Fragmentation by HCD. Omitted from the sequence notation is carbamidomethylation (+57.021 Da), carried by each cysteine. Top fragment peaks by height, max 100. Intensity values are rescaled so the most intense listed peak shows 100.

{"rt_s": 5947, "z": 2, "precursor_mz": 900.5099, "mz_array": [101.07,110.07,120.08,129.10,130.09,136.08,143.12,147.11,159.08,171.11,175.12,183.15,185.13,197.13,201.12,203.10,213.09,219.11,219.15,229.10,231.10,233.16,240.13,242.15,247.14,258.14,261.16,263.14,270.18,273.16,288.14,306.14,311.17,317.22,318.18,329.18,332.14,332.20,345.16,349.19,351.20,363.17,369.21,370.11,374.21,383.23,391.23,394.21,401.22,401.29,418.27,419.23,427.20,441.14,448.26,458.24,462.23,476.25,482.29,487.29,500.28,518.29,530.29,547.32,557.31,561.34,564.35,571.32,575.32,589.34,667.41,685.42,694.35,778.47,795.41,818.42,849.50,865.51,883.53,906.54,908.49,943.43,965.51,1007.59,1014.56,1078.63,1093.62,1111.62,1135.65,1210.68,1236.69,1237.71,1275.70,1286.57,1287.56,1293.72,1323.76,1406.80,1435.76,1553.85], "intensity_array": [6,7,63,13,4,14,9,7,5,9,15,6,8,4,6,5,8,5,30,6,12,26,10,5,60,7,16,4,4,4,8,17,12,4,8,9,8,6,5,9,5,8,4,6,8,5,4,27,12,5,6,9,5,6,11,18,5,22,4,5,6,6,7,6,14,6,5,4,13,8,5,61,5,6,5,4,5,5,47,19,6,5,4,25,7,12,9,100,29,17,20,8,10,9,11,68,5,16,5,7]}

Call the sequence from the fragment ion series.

The neutral mass of the precursor (m/z 900.5099, 2+) is 1799.005 Da.

y series, read from the C-terminus, beginning at water plus a proton (19.018):
y1 175.12: +156.10 = R
y3 401.29: +226.17 = tentatively L/I + L/I
y4 564.35: +163.06 = Y
y ion 906.54: +342.19 = possibly R + W
y ion 1007.59: +101.05 = T
y ion 1078.63: +71.04 = A
y ion 1135.65: +57.02 = G
y ion 1236.69: +101.04 = T
y ion 1293.72: +57.03 = G
y ion 1406.80: +113.08 = L/I
y ion 1553.85: +147.05 = F
Mass difference, last y ion to MH+: 246.16 = an open gap

From the N-terminus, the b series, with one proton (1.007) as its origin:
b2 247.14: +246.13 = possibly F + V
b3 394.21: +147.07 = F

Reading, N- to C-terminus: {246.13}FLGTGAT{342.19}Y{226.17}R (unresolved stretches are given as masses). Mass does not tell L from I, so L stands for either.

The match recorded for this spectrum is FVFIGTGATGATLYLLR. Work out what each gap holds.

246.13 Da is FV, whose residues add up to 246.137.
342.19 Da is GATL, whose residues add up to 342.190.
226.17 Da is LL, whose residues add up to 226.168.
Calculated mass 1798.998 Da; observed 1799.005 Da.

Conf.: very high, 99%
Annotated peaks:
175.12  y1
401.29  y3
564.35  y4
906.54  y8
1007.59  y9
1078.63  y10
1135.65  y11
1236.69  y12
1293.72  y13
1406.80  y14
1553.85  y15
247.14  b2
394.21  b3
547.32  y4-NH3
1275.70  y13-H2O
219.15  a2
318.18  internal-FIG
419.23  internal-FIGT
120.08  immonium F
136.08  immonium Y
Likely co-fragmented peptide: GISAFLVPMPTPGLTLGK (2+), giving y1 147.11, b2 171.11, b3 258.14, y3 317.22, b4 329.18, y4 418.27, b5 476.25, b6 589.34, y7 685.42, y9 883.53, y10 1014.56, y11 1111.62, y12 1210.68